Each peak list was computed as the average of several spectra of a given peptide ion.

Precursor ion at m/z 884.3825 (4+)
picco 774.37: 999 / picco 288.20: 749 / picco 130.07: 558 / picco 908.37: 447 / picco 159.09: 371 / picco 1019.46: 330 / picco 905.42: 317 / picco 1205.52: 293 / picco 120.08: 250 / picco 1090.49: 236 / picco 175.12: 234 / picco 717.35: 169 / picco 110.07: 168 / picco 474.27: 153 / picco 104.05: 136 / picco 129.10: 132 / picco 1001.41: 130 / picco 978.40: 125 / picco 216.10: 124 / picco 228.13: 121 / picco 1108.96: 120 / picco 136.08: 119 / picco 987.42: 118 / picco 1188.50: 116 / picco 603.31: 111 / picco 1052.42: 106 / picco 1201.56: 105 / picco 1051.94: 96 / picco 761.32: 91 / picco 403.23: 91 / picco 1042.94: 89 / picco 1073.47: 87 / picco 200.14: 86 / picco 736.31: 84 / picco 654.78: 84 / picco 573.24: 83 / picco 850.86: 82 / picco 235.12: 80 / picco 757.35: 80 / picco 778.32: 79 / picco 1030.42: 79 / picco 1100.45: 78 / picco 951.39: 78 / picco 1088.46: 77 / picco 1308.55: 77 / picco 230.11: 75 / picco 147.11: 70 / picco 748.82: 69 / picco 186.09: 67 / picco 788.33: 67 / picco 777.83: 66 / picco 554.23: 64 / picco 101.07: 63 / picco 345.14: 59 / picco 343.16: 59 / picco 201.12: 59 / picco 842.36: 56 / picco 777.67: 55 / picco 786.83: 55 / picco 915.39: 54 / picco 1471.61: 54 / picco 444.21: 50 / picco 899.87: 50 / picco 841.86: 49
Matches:
#1 GDFPHYAYHGYYTQDWTNLDANMGNEADLR	99%
Mods: none; Calculated mass: 3533.5007 Da; Cleavages seen: 23 of 29; Species: Escherichia coli; Order taken from the database: G1-H5, Y6-A7, Y8-H9
Peak labels: 101.07 immonium Q | 104.05 immonium M | 110.07 immonium H | 120.08 immonium F | 136.08 immonium Y | 159.09 immonium W | 175.12 y1 | 186.09 internal-AN | 200.14 internal-NL-CO | 216.10 internal-TN | 228.13 internal-NL | 230.11 internal-TQ | 235.12 internal-PH | 288.20 y2 | 343.16 internal-NLD | 345.14 internal-TQD | 403.23 y3 | 444.21 y8-H2O++ | 474.27 y4 | 554.23 b5 | 573.24 b10++ | 603.31 y5 | 654.78 b11++ | 717.35 y6 | 736.31 b12++ | 757.35 y7-NH3 | 774.37 y7 | 777.83 b13-H2O++ | 778.32 b13-H2O++ isotope | 786.83 b13++ | 788.33 b7 | 841.86 b14-H2O++ | 842.36 b14-H2O++ isotope | 850.86 b14++ | 899.87 b15-NH3++ | 905.42 y8 | 908.37 b15++ | 1001.41 b16++ | 1019.46 y9 | 1042.94 b17-H2O++ | 1051.94 b17++ | 1052.42 b17++ isotope | 1073.47 y10-NH3 | 1088.46 b9 | 1090.49 y10 | 1100.45 b18-NH3++ | 1108.96 b18++ | 1188.50 y11-NH3 | 1205.52 y11 | 1308.55 b11 | 1471.61 b12

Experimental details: Derived from Escherichia coli. Fragmentation | HCD.